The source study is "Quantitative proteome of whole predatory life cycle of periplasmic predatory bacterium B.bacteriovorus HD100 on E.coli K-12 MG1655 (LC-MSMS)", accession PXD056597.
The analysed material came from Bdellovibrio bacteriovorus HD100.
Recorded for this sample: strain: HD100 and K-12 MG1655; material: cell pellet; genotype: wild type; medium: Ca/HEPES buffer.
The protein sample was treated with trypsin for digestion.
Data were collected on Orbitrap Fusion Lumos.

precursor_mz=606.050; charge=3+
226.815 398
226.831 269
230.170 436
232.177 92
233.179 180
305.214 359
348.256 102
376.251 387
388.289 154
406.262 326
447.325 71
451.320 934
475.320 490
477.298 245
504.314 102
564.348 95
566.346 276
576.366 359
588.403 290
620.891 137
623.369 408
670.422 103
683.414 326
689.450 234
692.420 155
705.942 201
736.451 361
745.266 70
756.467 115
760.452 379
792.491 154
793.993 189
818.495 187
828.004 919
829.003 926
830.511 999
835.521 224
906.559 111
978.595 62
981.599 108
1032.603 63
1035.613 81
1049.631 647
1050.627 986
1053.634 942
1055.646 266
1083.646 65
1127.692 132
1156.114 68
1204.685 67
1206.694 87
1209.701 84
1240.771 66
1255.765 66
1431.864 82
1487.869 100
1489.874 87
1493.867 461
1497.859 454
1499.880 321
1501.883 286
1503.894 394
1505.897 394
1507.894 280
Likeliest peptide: (tmtpro)-TAVIEK(tmtpro)DK(tmtpro)
Match probability: 99%
Mods: a TMTpro tag on the N-terminus, a TMTpro tag on K6 and a TMTpro tag on K8
Formula: C63[13C]21H145N13[15N]6O23
Bond coverage: 7 of 7
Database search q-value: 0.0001
Protein: Dihydrolipoyl dehydrogenase (lpdA, Q6MJP0)
Species: Bdellovibrio bacteriovorus
Precursor neutral mass: 1815.128 Da
Peak assignments:
y1: 451.320
y2: 566.346
y4: 1127.692
y4++: 564.348
y5: 1240.771
y5++: 620.891
y6++: 670.422
y7++: 705.942
b1: 406.262
b2: 477.298
b3: 576.366
b4: 689.450
b5: 818.495
b7++: 683.414
tag ion: 305.214